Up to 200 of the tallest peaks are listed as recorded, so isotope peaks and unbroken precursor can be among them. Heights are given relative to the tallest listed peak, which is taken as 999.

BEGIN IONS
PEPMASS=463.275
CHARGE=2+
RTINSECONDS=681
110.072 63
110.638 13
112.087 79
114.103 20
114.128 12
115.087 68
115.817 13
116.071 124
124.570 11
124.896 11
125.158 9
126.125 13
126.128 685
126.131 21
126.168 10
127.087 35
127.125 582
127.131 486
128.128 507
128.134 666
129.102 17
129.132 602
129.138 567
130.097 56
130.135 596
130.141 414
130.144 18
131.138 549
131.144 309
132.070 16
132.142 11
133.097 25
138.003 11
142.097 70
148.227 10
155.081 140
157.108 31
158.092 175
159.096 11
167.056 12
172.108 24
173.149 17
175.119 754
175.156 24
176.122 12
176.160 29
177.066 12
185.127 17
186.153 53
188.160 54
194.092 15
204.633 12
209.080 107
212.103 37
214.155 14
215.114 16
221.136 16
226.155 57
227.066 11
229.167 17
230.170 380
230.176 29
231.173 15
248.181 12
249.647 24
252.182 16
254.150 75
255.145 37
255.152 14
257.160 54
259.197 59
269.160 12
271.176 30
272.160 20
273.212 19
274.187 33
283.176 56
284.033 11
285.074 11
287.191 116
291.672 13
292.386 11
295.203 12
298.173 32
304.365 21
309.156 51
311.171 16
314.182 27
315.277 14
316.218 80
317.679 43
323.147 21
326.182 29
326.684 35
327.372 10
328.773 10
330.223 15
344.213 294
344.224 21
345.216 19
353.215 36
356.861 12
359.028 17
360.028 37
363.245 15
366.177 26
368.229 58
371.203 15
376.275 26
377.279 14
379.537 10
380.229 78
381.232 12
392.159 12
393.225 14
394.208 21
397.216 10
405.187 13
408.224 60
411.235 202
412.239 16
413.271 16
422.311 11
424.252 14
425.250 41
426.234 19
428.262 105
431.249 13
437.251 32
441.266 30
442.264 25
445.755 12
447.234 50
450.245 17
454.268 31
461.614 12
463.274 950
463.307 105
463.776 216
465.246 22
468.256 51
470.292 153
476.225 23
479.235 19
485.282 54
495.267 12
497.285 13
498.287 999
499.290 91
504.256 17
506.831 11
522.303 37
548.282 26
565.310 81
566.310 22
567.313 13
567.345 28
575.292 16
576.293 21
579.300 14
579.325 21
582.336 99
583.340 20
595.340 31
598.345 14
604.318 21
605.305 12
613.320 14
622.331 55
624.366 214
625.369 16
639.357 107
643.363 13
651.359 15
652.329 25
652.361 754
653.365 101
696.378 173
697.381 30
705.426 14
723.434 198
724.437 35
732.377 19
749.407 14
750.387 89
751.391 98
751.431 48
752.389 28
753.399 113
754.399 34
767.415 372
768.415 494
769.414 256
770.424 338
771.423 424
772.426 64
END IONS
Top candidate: (+229.16)-GGPGPGVR, probability 99%
Mods: a TMT 6/10/11-plex tag on the N-terminus | Chemical formula: C37[13C]4H69N12[15N]O11 | Monoisotopic mass: 924.5344 Da | Backbone bonds with an ion: 7 of 7 | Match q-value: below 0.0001 | Protein: Protein PAXX (PAXX, Q9BUH6) | Stretches of unproven order: none
Ion assignments: 498.287 -> b4, 463.274 -> prec++, 175.119 -> y1, 652.361 -> b6, 126.128 -> tag reporter, 128.134 -> tag reporter, 129.132 -> tag reporter, 130.135 -> tag reporter, 127.125 -> tag reporter, 129.138 -> tag reporter, 131.138 -> tag reporter, 128.128 -> tag reporter, 127.131 -> tag reporter, 130.141 -> tag reporter, 230.170 -> cleaved tag, 131.144 -> tag reporter, 344.213 -> b2, 463.776 -> prec++ 13C, 624.366 -> a6, 411.235 -> y4-NH3, 723.434 -> a7, 158.092 -> y1-NH3, 470.292 -> a4, 155.081 -> int. GP, 287.191 -> b1, 639.357 -> y7, 428.262 -> y4, 653.365 -> b6 13C, 582.336 -> y6, 499.290 -> b4 13C, 565.310 -> y6-NH3, 316.218 -> a2, 112.087 -> immonium R-NH3, 254.150 -> int. PGV, 408.224 -> int. PGPGV, 259.197 -> a1, 622.331 -> y7-NH3, 257.160 -> y2-NH3, 485.282 -> y5, 468.256 -> y5-NH3, 309.156 -> int. GPGP, 751.431 -> b7, 212.103 -> int. GPG, 127.087 -> int. GP-CO, 724.437 -> a7 13C, 274.187 -> y2, 157.108 -> y1-H2O, 454.268 -> prec-H2O++, 595.340 -> b5, 441.266 -> b3, 567.345 -> a5, 314.182 -> y3-NH3, 566.310 -> y6-NH3 13C, 126.131 -> tag reporter, 583.340 -> y6 13C, 345.216 -> b2 13C, 130.144 -> tag reporter, 311.171 -> int. GPGV, 412.239 -> y4-NH3 13C, 625.369 -> a6 13C, 413.271 -> a3, 231.173 -> cleaved tag 13C, 255.152 -> int. PGV 13C, 126.125 -> tag reporter, 567.313 -> y6-NH3 13C2, 291.672 -> y6++, 176.122 -> y1 13C, 159.096 -> y1-NH3 13C, 132.142 -> tag reporter 13C

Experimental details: Sample organism: Homo sapiens. Conditions of this sample: run type: fraction series; material: cells; fraction: 3. The proteins underwent trypsin digestion. How were the spectra acquired? On Q Exactive HF, using HCD.